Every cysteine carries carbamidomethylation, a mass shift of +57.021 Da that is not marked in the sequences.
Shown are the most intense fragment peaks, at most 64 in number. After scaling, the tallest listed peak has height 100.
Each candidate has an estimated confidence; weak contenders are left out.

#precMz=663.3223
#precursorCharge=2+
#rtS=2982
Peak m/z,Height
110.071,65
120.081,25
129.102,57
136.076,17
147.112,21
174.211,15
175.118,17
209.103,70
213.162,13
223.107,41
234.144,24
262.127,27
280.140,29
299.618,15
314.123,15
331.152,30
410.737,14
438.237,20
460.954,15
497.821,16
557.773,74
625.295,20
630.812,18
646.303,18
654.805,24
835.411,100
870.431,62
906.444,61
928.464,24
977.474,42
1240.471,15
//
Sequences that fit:
1. NPHAAPGGWGFSK 99%
Calculated mass: 1324.6313 Da
Precursor mass error: -0.9 ppm
Share of listed intensity explained: 64%
Backbone bonds with an ion: 7 of 12
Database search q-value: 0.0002
Source protein: Squalene-hopene cyclase (BATR1942_08330, A0ABM5LXG9)
Observed mass: 1324.630 Da
Assigned peaks: 110.071 -> Imm-H, 120.081 -> Imm-F, 129.102 -> y1-H2O, 147.112 -> y1, 209.103 -> int(HA), 234.144 -> y2, 280.140 -> int(HAA), 331.152 -> b3-H2O, 438.237 -> y4, 557.773 -> y11²⁺, 654.805 -> p-NH3²⁺, 835.411 -> y8, 906.444 -> y9, 977.474 -> y10

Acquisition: The material is from Bacillus atrophaeus ATCC 9372. Spore proteins briefly migrated on SDS-PAGE, excised as a single band, trypsin digested, and analysed by LC-MS/MS on a Q Exactive HF. Sample conditions: strain: ATCC 9372; material: spores; extract: SDS-PAGE single band, trypsin digest. Proteins were cut into peptides with trypsin. The instrument used was Q Exactive HF.